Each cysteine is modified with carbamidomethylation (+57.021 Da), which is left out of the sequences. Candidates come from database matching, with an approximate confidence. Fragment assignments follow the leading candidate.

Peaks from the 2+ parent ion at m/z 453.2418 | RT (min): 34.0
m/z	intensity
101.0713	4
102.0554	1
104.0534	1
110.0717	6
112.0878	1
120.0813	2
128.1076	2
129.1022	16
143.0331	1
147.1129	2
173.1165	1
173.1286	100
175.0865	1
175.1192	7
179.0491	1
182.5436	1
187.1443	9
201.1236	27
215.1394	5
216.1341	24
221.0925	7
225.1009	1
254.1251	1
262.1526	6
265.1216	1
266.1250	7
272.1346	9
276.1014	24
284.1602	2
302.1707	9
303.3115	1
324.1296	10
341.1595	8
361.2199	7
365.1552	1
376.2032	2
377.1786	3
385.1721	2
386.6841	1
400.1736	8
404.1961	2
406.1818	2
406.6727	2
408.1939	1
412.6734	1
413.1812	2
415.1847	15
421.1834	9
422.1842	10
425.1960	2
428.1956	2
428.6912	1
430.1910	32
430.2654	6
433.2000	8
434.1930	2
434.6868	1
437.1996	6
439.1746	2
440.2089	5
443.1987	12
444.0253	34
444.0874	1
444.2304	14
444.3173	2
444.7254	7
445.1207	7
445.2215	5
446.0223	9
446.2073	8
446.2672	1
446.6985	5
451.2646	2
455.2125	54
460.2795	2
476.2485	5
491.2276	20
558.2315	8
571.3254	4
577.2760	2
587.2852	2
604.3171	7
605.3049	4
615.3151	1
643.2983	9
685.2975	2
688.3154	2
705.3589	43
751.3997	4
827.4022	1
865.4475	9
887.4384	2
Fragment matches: a2 (173.13); y1 (179.05); b2 (201.12); y2 (276.10); b3-H2O (284.16); b3 (302.17); y3 (404.20); internal TISK (430.27); p-NH3++ (444.73); y4 (491.23); y5-NH3 (587.29); y5 (604.32); y6 (705.36)
Hits:
1) TVTISKPC (99%)
Calculated monoisotopic mass: 904.4688 Da
Precursor error: +0.3 ppm
Explained intensity: 34%
Cleavages seen: 6 of 7
Observed mass: 904.469 Da
Peptide ends: one end was not made by the enzyme

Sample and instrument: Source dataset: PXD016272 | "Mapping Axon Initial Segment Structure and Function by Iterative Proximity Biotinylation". Sample: Rattus norvegicus. Experimental condition: strain: Sprague-Dawley; material: primary hippocampal neurons; extract: streptavidin pull-down of biotinylated proteins. For digestion, trypsin was used. Frag. method: HCD.